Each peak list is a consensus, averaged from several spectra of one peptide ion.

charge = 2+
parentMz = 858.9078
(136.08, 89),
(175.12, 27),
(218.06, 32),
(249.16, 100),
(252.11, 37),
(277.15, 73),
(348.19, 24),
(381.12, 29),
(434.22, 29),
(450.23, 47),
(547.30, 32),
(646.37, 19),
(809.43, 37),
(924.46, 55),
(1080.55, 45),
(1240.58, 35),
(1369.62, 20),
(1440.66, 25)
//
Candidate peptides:
  YLAEC(+57.02)GVDYVLC(+57.02)VR: 99%
Formula: C75H117N19O23S2; Calculated mass: 1715.8011 Da; Matched intensity: 85%; Protein's organism: Escherichia coli; Order taken from the database: Y1-L2, G6-V7, C12-V13
Explained peaks: {"y1": 175.12, "y3": 434.22, "y4": 547.30, "y5": 646.37, "y6": 809.43, "y7": 924.46, "y9": 1080.55, "y10": 1240.58, "y11": 1369.62, "y12": 1440.66, "b2": 277.15, "b3": 348.19, "a2": 249.16, "internal C(+57.02)G": 218.06, "imm. Y": 136.08}

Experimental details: This sample is of Escherichia coli origin. Frag. method: HCD.